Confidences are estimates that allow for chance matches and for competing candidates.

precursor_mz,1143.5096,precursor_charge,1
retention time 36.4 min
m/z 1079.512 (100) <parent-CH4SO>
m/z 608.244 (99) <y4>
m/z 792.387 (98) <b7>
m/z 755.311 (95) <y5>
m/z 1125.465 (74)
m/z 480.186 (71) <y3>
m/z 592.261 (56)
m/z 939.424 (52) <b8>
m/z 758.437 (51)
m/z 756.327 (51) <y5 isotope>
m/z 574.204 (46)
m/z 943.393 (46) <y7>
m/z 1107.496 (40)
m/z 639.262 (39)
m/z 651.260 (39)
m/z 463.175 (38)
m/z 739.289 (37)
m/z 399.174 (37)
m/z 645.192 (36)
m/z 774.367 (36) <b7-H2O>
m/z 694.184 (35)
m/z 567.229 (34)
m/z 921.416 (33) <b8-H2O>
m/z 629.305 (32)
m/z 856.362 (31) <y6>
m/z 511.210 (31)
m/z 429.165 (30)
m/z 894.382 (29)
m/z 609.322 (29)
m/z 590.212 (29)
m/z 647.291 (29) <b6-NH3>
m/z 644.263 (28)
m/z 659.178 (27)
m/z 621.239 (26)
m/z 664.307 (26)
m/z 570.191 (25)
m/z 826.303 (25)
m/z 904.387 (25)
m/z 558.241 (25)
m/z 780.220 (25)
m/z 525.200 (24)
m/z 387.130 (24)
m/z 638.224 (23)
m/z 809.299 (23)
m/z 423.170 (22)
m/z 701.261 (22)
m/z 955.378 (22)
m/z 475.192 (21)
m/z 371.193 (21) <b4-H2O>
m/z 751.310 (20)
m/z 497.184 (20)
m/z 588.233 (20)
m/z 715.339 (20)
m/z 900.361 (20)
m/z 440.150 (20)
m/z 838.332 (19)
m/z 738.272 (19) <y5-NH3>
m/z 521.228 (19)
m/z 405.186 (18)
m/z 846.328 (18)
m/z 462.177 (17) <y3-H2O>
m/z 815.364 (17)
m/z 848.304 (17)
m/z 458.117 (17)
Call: SLSTFQQM(ox)W (confident)
Mods: oxidation on M8 | Elemental formula: C51H74N12O16S | Theoretical neutral mass: 1142.5066 Da | Intensity explained: 36% | Bonds covered: 7 of 8 | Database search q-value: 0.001 | Precursor neutral mass: 1142.502 Da | Order not fixed by the main ion series: S1-L2

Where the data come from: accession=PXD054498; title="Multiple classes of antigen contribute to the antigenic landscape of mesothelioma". Origin (species): Homo sapiens. Sample details: material: pleural effusion cells; clinical group: epithelioid malignant pleural mesothelioma; extract: HLA class I peptides (W6/32 immunoprecipitation). Digestion: none; peptides measured without protease treatment. The data come from Bruker Daltonics timsTOF series.